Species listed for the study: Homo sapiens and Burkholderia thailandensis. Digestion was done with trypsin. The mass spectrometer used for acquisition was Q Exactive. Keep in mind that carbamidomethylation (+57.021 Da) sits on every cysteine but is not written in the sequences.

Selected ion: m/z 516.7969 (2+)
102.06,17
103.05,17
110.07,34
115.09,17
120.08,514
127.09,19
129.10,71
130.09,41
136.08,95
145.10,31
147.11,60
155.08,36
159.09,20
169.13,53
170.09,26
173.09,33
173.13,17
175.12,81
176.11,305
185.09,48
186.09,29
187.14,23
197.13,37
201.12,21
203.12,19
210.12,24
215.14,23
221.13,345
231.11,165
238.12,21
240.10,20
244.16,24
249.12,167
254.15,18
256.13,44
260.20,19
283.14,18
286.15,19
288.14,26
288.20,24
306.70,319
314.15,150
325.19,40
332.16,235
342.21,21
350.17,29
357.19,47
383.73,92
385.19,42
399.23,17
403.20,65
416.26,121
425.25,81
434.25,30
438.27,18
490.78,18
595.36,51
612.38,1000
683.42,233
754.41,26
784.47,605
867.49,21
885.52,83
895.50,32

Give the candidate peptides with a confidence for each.
FTTAPVGAIR
Est. probability: 99%

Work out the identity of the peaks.
120.08 is F immonium, 145.10 is internal TA-CO, 155.08 is internal TA-H2O, 169.13 is internal PV-CO, 173.09 is internal TA, 175.12 is y1, 197.13 is internal PV, 221.13 is a2, 231.11 is b2-H2O, 249.12 is b2, 254.15 is internal PVG, 288.20 is y2, 306.70 is y6²⁺, 325.19 is internal APVG, 332.16 is b3-H2O, 342.21 is y7²⁺, 350.17 is b3, 383.73 is y8-H2O²⁺, 399.23 is y4-NH3, 403.20 is b4-H2O, 416.26 is y4, 434.25 is y9-H2O²⁺, 438.27 is internal PVGAI, 595.36 is y6-NH3, 612.38 is y6, 683.42 is y7, 784.47 is y8, 885.52 is y9